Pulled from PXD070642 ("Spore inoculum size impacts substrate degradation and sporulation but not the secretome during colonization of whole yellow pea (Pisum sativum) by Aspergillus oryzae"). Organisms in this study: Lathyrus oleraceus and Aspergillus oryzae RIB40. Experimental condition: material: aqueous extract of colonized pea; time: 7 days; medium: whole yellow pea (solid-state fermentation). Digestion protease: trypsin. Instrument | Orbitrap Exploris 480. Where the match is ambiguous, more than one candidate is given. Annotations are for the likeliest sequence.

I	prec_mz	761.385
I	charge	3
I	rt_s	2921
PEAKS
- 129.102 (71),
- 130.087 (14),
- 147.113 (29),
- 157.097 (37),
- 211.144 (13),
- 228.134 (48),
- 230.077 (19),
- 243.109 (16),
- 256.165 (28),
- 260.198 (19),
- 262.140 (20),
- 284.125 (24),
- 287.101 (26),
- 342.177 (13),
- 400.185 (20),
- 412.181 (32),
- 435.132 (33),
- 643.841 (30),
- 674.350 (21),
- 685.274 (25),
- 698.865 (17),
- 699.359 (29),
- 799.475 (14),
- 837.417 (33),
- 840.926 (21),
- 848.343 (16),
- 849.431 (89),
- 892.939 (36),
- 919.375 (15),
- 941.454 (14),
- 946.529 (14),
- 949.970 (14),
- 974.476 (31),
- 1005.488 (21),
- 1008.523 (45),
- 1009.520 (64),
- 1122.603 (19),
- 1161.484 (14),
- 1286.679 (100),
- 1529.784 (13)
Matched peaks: 1286.679 = y11 | 849.431 = y15(2+) | 129.102 = a2 | 228.134 = int. VQ | 157.097 = b2 | 892.939 = y16(2+) | 412.181 = int. PADQ | 643.841 = y11(2+) | 147.113 = y1 | 699.359 = y12-NH3(2+) | 256.165 = b3 | 284.125 = int. PAD | 1005.488 = y18-NH3(2+) | 840.926 = y15-NH3(2+) | 260.198 = y2 | 698.865 = y12-H2O(2+) | 243.109 = int. QN | 946.529 = y8 | 130.087 = y1-NH3 | 941.454 = y17-NH3(2+) | 949.970 = y17(2+) | 799.475 = y7 | 342.177 = int. VQN | 1529.784 = y13
Top candidate: GVVQNSPADQPNEFTHTSILK, probability 99%
Matched intensity: 64%; Bonds covered: 11 of 20; Protein: DNA, SC103 (AO090103000073, Q2TYX2); Species: Aspergillus oryzae; Measured neutral mass: 2281.133 Da; Order taken from the database: G1-V2, P7-A8, D9-Q10, P11-E13, T15-I19